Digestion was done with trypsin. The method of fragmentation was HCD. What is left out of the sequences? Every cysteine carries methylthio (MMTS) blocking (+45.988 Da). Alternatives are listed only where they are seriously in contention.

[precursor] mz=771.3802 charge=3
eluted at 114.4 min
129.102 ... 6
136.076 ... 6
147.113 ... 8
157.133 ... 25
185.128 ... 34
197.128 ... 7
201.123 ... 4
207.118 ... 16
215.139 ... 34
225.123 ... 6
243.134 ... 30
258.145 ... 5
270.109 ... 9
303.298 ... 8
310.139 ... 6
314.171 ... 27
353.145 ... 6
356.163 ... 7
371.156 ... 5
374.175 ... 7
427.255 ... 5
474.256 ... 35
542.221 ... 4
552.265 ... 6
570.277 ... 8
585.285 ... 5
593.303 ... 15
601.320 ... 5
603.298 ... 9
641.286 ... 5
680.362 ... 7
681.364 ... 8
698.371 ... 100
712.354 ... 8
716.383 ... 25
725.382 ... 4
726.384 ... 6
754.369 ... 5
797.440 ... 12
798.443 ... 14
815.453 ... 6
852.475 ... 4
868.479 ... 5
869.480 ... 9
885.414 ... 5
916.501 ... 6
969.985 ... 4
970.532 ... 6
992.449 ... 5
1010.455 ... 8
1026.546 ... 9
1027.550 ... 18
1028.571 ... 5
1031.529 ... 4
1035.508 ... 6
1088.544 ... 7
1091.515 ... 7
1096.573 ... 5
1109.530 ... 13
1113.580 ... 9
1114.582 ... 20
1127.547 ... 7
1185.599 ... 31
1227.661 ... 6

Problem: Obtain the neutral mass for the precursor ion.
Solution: The calculation (m/z − 1.00728) × 3 returns 2311.119 Da.

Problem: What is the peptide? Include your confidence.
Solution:
1) ELMLTSDHTVPGDTVLEPTEK - 0.99

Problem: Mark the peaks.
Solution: {"y1": 147.11, "y4": 474.26, "y5": 603.30, "y6": 716.38, "y7": 815.45, "y8": 916.50, "y9": 1031.53, "y10": 1088.54, "y11": 1185.60, "y11^2": 593.30, "y18^2": 969.99, "y19^2": 1035.51, "b2": 243.13, "b3": 374.18, "b10": 1127.55, "y1-H2O": 129.10, "y2-H2O": 258.15, "y5-H2O": 585.29, "y6-H2O": 698.37, "y7-H2O": 797.44, "b2-H2O": 225.12, "b3-H2O": 356.16, "b9-H2O": 1010.46, "b10-H2O": 1109.53, "a2": 215.14, "internal VP": 197.13, "internal TV": 201.12, "internal PGD": 270.11, "internal PGDT": 371.16}
Probable co-eluting peptide: ALELSGTAVPPDLEK/2 at m/z 770.42, with b2 185.13, b3 314.17, b4 427.26, y5 601.32, y8 868.48, y10 1026.55, y11 1113.58